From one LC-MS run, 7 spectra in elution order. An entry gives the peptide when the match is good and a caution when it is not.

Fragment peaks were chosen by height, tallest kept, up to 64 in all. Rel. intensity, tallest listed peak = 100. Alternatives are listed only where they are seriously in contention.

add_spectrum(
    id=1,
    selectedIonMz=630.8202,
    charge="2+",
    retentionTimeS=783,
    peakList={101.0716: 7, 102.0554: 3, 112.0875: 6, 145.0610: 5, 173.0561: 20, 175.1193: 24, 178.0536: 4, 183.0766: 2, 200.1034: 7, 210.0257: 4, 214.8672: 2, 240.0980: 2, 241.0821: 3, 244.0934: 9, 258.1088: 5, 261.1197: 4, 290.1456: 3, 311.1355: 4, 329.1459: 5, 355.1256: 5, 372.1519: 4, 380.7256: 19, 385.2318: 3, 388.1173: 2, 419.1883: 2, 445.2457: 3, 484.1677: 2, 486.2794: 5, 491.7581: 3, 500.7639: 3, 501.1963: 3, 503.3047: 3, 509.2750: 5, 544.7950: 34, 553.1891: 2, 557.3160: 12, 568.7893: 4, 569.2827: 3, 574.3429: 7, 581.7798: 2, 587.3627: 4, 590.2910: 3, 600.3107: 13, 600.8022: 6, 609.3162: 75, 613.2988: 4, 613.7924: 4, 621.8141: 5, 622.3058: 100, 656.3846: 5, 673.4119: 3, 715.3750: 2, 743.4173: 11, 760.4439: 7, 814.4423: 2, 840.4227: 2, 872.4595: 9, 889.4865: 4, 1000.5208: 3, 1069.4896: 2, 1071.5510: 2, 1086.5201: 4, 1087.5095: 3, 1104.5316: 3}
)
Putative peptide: [+43.0058]-EAQESVATARR
How sure: good
Mods: carbamylation on the N-terminus
Formula: C49H85N19O20
Explained intensity: 69%
Bonds covered: 8 of 10
Protein match: Putative Response regulator (NITINOP_2561, A0A0S4KVX9)
Taxon: Candidatus Nitrospira
Observed mass: 1259.626 Da
Matched peaks: 175.1193 y1, 503.3047 y4, 574.3429 y5, 673.4119 y6, 760.4439 y7, 380.7256 y7++, 889.4865 y8, 445.2457 y8++, 509.2750 y9++, 544.7950 y10++, 173.0561 b1, 244.0934 b2, 372.1519 b3, 501.1963 b4, 1086.5201 b10, 385.2318 y3-NH3, 486.2794 y4-NH3, 557.3160 y5-NH3, 656.3846 y6-NH3, 743.4173 y7-NH3, 872.4595 y8-NH3, 1000.5208 y9-NH3, 500.7639 y9-NH3++, 1071.5510 y10-NH3, 355.1256 b3-NH3, 484.1677 b4-NH3, 1069.4896 b10-NH3, 145.0610 a1, 621.8141 prec-H2O++, 622.3058 prec-NH3++, 200.1034 int(AQ), 240.0980 int(QE-H2O), 258.1088 int(QE), 311.1355 int(AQE-H2O), 329.1459 int(AQE), 101.0716 immonium Q, 102.0554 immonium E, 112.0875 immonium R-NH3

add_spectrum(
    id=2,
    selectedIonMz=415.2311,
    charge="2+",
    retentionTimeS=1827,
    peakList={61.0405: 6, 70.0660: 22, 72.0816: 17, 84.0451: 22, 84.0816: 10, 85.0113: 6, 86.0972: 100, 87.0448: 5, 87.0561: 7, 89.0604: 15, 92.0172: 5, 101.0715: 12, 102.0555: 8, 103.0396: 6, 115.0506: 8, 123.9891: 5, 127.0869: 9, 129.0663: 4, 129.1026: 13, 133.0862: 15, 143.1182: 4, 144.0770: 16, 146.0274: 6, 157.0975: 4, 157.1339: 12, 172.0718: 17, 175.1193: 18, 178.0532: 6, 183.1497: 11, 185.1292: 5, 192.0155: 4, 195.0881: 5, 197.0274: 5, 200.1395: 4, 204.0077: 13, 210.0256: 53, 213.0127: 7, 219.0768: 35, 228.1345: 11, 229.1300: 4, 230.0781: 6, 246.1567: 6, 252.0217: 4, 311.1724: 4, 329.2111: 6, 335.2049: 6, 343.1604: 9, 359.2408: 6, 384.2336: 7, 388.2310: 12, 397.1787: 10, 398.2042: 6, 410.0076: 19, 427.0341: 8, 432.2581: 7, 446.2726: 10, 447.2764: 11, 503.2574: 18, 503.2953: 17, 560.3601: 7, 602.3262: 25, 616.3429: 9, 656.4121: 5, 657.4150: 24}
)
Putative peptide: [+43.0058]-LGGAEIAR
How sure: tentative
Not ruled out: DVQQIAR (speculative)
Observed mass: 828.448 Da
Matched peaks (first sequence): 175.1193 y1, 246.1567 y2, 359.2408 y3, 616.3429 y6, 157.0975 b1, 229.1300 y2-NH3, 129.1026 a1, 84.0451 immonium E-H2O, 86.0972 immonium L/I, 102.0555 immonium E

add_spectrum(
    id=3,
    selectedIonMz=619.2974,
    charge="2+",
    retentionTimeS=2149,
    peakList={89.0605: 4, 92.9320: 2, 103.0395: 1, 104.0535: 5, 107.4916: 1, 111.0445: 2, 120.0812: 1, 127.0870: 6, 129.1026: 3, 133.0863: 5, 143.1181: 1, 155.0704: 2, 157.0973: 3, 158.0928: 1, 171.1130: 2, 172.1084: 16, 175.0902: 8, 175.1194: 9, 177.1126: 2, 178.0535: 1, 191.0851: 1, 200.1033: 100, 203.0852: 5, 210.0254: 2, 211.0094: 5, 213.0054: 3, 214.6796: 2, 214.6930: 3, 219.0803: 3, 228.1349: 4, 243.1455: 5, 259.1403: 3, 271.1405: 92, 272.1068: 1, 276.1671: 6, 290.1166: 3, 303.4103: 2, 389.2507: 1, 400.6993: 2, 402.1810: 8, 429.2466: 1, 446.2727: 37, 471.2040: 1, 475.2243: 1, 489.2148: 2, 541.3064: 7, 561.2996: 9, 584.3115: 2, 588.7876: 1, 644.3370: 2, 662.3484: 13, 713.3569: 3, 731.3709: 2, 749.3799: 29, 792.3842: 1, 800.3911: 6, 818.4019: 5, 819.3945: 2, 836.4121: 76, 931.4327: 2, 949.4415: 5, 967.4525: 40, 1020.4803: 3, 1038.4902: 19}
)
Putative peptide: [+43.0058]-GVAMSSTDGLTR
How sure: good
Mods: carbamylation on the N-terminus
Formula: C48H84N16O20S
Explained intensity: 87%
Bonds covered: 10 of 11
Protein match: ATP synthase subunit beta (atpD, A0A0S4KNY5)
Taxon: Candidatus Nitrospira
Observed mass: 1236.580 Da
Matched peaks: 175.1194 y1, 276.1671 y2, 389.2507 y3, 446.2727 y4, 561.2996 y5, 662.3484 y6, 749.3799 y7, 836.4121 y8, 967.4525 y9, 1038.4902 y10, 200.1033 b2, 271.1405 b3, 402.1810 b4, 489.2148 b5, 158.0928 y1-NH3, 259.1403 y2-NH3, 429.2466 y4-NH3, 644.3370 y6-H2O, 731.3709 y7-H2O, 818.4019 y8-H2O, 949.4415 y9-H2O, 475.2243 y9-H2O++, 1020.4803 y10-H2O, 471.2040 b5-H2O, 172.1084 a2, 243.1455 a3, 143.1181 int(VA-CO), 171.1130 int(VA), 175.0902 int(AM-CO), 191.0851 int(MS-CO), 203.0852 int(AM), 219.0803 int(MS), 272.1068 int(AMS-H2O), 290.1166 int(AMS), 104.0535 immonium M

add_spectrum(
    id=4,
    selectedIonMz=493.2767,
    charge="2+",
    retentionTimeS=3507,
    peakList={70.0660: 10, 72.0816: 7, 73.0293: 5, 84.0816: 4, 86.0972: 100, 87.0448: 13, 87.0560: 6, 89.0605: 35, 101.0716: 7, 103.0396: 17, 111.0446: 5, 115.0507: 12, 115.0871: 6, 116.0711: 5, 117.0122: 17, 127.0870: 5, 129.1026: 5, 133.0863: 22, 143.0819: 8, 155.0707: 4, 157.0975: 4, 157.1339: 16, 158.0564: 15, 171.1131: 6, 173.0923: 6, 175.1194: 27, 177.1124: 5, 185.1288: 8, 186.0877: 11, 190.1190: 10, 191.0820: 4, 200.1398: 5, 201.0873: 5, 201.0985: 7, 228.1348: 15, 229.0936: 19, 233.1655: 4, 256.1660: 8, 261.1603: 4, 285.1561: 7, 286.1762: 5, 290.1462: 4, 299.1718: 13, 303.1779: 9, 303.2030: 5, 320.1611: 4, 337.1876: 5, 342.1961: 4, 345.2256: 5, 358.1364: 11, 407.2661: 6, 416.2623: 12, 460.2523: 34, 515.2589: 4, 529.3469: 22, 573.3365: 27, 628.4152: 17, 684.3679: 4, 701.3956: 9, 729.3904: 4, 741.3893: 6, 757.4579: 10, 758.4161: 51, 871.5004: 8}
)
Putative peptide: [+43.0058]-AIGQIGLDR
How sure: good
Mods: carbamylation on the N-terminus
Formula: C41H72N14O14
Explained intensity: 47%
Bonds covered: 7 of 8
Protein match: Bacterioferritin (bfrA, A0A0S4KWQ3)
Taxon: Candidatus Nitrospira
Observed mass: 984.539 Da
Matched peaks: 175.1194 y1, 290.1462 y2, 460.2523 y4, 573.3365 y5, 701.3956 y6, 758.4161 y7, 871.5004 y8, 115.0507 b1, 228.1348 b2, 285.1561 b3, 684.3679 y6-NH3, 342.1961 y6-H2O++, 741.3893 y7-NH3, 87.0560 a1, 200.1398 a2, 171.1131 int(IG), 186.0877 int(GQ), 299.1718 int(IGQ), 86.0972 immonium L/I, 101.0716 immonium Q

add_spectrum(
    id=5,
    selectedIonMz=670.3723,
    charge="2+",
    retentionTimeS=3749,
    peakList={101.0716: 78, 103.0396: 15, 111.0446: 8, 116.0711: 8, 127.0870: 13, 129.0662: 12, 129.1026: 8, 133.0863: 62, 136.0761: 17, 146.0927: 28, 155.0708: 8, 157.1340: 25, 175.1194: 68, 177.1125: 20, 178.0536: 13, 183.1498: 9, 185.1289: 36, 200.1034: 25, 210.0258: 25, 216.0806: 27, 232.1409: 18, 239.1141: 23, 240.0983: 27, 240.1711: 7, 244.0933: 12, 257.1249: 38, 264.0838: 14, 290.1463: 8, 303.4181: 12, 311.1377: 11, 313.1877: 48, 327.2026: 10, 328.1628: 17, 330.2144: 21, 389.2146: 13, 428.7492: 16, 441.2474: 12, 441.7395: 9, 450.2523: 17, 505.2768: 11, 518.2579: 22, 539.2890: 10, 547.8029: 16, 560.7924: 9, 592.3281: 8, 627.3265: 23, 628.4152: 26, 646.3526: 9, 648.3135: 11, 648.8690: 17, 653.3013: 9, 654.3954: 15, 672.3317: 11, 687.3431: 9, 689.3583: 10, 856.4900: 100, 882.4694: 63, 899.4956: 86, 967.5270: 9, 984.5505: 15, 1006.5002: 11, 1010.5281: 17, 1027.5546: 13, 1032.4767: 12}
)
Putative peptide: IAQQPIK[+43.0058]EVDR
How sure: good
Mods: carbamylation on K7
Formula: C57H98N18O19
Explained intensity: 41%
Bonds covered: 8 of 10
Protein match: Putative Peptidoglycan-associated lipoprotein (NITINOP_2314, A0A0S4KXL5)
Taxon: Candidatus Nitrospira
Observed mass: 1338.730 Da
Matched peaks: 175.1194 y1, 290.1463 y2, 389.2146 y3, 518.2579 y4, 689.3583 y5, 899.4956 y7, 450.2523 y7++, 1027.5546 y8, 185.1289 b2, 313.1877 b3, 441.2474 b4, 672.3317 y5-NH3, 882.4694 y7-NH3, 441.7395 y7-NH3++, 1010.5281 y8-NH3, 505.2768 y8-H2O++, 157.1340 a2, 328.1628 int(AQQ), 101.0716 immonium Q

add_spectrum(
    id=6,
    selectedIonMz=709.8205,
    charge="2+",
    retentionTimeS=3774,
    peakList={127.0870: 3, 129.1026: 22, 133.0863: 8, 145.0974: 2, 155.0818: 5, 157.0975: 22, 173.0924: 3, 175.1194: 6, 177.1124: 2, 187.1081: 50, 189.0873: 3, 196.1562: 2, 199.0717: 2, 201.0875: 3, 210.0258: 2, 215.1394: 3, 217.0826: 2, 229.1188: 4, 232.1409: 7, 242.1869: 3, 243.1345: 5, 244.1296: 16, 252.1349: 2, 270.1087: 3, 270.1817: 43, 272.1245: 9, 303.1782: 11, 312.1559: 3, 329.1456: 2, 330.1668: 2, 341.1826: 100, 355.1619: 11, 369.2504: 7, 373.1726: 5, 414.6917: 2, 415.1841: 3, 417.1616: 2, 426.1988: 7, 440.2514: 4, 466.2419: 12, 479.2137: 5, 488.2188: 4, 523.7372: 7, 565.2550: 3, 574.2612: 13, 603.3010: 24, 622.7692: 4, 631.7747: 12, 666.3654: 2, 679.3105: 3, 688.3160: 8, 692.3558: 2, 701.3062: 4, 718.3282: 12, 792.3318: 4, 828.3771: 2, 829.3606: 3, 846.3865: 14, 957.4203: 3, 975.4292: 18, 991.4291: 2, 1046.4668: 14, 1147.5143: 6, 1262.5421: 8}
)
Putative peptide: [+43.0058]-IDTAEQDHYAGR
How sure: good
Mods: carbamylation on the N-terminus
Formula: C58H87N19O23
Explained intensity: 54%
Bonds covered: 11 of 11
Protein match: Uncharacterized protein (NITINOP_0868, A0A0S4KN20)
Taxon: Candidatus Nitrospira
Observed mass: 1417.626 Da
Matched peaks: 175.1194 y1, 232.1409 y2, 303.1782 y3, 466.2419 y4, 603.3010 y5, 718.3282 y6, 846.3865 y7, 975.4292 y8, 488.2188 y8++, 1046.4668 y9, 523.7372 y9++, 1147.5143 y10, 574.2612 y10++, 1262.5421 y11, 631.7747 y11++, 157.0975 b1, 272.1245 b2, 373.1726 b3, 701.3062 b6, 622.7692 b11++, 828.3771 y7-H2O, 829.3606 y7-NH3, 414.6917 y7-H2O++, 415.1841 y7-NH3++, 957.4203 y8-H2O, 479.2137 y8-H2O++, 565.2550 y10-H2O++, 355.1619 b3-H2O, 426.1988 b4-H2O, 129.1026 a1, 244.1296 a2, 145.0974 int(TA-CO), 155.0818 int(TA-H2O), 173.0924 int(TA), 189.0873 int(DT-CO), 199.0717 int(DT-H2O), 201.0875 int(AE), 217.0826 int(DT), 329.1456 int(AEQ), 417.1616 int(DTAE)

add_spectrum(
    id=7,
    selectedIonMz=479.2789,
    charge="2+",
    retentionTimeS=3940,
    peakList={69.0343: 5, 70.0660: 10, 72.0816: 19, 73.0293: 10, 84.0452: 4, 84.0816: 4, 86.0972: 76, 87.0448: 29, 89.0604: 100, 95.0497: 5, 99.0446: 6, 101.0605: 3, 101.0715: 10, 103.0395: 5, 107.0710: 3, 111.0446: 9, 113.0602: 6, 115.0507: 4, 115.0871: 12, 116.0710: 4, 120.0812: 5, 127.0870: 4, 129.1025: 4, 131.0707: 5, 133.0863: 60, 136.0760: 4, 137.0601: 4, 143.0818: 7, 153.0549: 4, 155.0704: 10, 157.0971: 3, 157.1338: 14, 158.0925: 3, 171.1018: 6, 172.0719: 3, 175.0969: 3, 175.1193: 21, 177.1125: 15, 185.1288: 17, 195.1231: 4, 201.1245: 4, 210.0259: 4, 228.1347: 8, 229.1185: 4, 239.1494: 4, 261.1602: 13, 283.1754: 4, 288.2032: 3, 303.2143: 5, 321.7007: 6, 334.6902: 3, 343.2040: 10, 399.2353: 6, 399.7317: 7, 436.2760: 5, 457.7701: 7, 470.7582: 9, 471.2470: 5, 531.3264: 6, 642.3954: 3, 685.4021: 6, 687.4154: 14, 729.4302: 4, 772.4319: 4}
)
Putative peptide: [+43.0058]-VQGVVEKR
How sure: fair
Observed mass: 956.543 Da
Matched peaks: 175.1193 y1, 303.2143 y2, 531.3264 y4, 687.4154 y6, 143.0818 b1, 158.0925 y1-NH3, 399.2353 y7-H2O++, 399.7317 y7-NH3++, 115.0871 a1, 72.0816 immonium V, 84.0452 immonium E-H2O, 84.0816 immonium K-NH3, 101.0715 immonium Q

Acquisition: Organism(s): Candidatus Nitrospira inopinata. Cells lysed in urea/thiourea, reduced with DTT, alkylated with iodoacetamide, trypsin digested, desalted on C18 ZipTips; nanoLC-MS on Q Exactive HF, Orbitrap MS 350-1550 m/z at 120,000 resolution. Proteolytic enzyme: trypsin. MS/MS on Q Exactive HF, fragmentation by HCD.